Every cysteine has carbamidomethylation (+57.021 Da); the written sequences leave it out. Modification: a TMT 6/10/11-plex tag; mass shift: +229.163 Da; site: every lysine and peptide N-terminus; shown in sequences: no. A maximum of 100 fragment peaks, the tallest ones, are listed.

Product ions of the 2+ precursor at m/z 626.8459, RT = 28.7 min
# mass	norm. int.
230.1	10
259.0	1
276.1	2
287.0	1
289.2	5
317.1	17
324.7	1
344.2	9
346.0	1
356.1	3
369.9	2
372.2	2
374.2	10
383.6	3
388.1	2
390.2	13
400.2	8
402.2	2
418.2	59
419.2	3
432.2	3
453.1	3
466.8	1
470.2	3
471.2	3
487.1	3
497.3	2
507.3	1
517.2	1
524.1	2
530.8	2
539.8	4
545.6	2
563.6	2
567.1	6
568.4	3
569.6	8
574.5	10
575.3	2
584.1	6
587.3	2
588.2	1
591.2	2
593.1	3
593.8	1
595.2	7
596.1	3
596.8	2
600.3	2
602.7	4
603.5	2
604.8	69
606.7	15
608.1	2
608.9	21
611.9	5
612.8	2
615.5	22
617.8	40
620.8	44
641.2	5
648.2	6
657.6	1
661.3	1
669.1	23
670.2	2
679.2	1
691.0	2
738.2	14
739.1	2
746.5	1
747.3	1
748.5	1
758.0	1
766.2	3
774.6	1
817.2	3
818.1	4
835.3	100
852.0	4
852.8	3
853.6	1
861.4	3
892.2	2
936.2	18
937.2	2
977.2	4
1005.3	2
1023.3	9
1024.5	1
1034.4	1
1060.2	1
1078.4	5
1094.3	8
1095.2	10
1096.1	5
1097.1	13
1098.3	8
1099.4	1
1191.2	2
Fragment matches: 738.2 is y7 | 835.3 is y8 | 936.2 is y9 | 317.1 is b1 | 418.2 is b2 | 669.1 is b5 | 766.2 is b6 | 1078.4 is b9 | 470.2 is y4-NH3 | 567.1 is y5-NH3 | 817.2 is y8-H2O | 400.2 is b2-H2O | 497.3 is b3-H2O | 289.2 is a1 | 390.2 is y3 or a2 | 617.8 is parent-H2O^2 | 419.2 is b2 13C | 670.2 is b5 13C | 739.1 is y7 13C | 937.2 is y9 13C
Plausible peptides:
1) STPPGPPNTR (prob. 0.99)
Modified residues: only the fixed ones | Formula: C51[13C]4H90N15[15N]O17 | Theoretical neutral mass: 1251.6774 Da | Mass error: -0.2 ppm | Explained intensity: 44% | Bond coverage: 6 of 9 | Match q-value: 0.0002 | Protein match: Zinc finger CCCH domain-containing protein 4 (Zc3h4, Q6ZPZ3) | Neutral mass: 1251.677 Da | Residues the ladder does not order: P4-G5, P7-T9

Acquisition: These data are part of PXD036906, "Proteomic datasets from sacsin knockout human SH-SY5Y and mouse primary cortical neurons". The sample comes from Mus musculus. Peptides were generated by digestion with trypsin. Spectra were acquired by CID fragmentation. Expect fragment mass errors of up to 0.5 m/z.